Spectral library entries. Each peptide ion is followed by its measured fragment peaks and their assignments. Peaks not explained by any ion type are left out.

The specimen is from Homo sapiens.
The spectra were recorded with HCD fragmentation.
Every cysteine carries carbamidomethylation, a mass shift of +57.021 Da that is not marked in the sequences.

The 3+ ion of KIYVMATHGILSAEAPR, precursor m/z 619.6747
> 110.072[267] <Imm-H>
> 136.076[122] <Imm-Y>
> 143.118[96] <int(GI-CO)>
> 171.113[71] <int(GI)>
> 175.119[67] <y1>
> 224.176[53] <b2-H2O>
> 225.159[69] <b2-NH3>
> 235.144[98] <int(YV-CO)>
> 242.187[133] <b2>
> 249.160[57] <int(IY-CO)>
> 255.145[108] <y2-NH3>
> 263.138[73] <int(YV)>
> 272.173[85] <y2>
> 277.156[75] <int(IY)>
> 343.209[184] <y3>
> 376.222[53] <int(IYV)>
> 394.181[53] <int(YVM)>
> 472.252[117] <y4>
> 492.753[103] <b9-NH3^2>
> 501.266[438] <b9^2>
> 525.790[268] <y10^2>
> 543.289[138] <y5>
> 557.809[159] <b10^2>
> 576.313[112] <y11^2>
> 611.836[81] <y12^2>
> 613.672[55] <prec-H2O^3>
> 613.997[112] <prec-NH3^3>
> 630.322[546] <y6>
> 677.351[329] <y13^2>
> 726.885[240] <y14^2>
> 743.405[638] <y7>
> 799.420[79] <y15-H2O^2>
> 807.446[99] <b7>
> 808.418[999] <y15^2>
> 856.487[208] <y8>
> 864.960[310] <y16^2>
> 865.462[390] <y16^2 iso1>
> 913.511[724] <y9>
> 1050.570[261] <y10>
> 1151.623[143] <y11>
> 1222.657[85] <y12>
Conf.: 0.99

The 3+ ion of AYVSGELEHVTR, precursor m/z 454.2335
> 102.056[93] <Imm-E>
> 110.072[96] <Imm-H>
> 136.076[999] <Imm-Y>
> 145.061[71] <int(SG)>
> 159.077[46] <int(GE-CO)>
> 159.114[110] <int(VS-CO)>
> 173.129[82] <int(VT-CO)>
> 175.120[254] <y1>
> 187.072[69] <int(GE)>
> 187.108[87] <int(VS)>
> 201.124[99] <int(VT)>
> 207.114[888] <a2>
> 215.140[110] <int(EL-CO)>
> 225.122[31] <int(EL-H2O)>
> 235.109[342] <b2>
> 243.134[60] <int(EL)>
> 256.651[73] <y4^2>
> 274.104[142] <int(SGE)>
> 276.168[131] <y2>
> 312.167[43] <y5-H2O^2>
> 375.237[98] <y3>
> 377.715[108] <y6^2>
> 387.190[34] <int(SGEL)>
> 433.233[55] <y7-H2O^2>
> 442.238[43] <y7^2>
> 470.748[147] <y8^2>
> 505.258[67] <y9-H2O^2>
> 512.296[274] <y4>
> 514.264[421] <y9^2>
> 563.798[96] <y10^2>
> 641.339[259] <y5>
> 754.424[168] <y6>
> 940.487[122] <y8>
> 1027.519[131] <y9>
Conf.: 0.90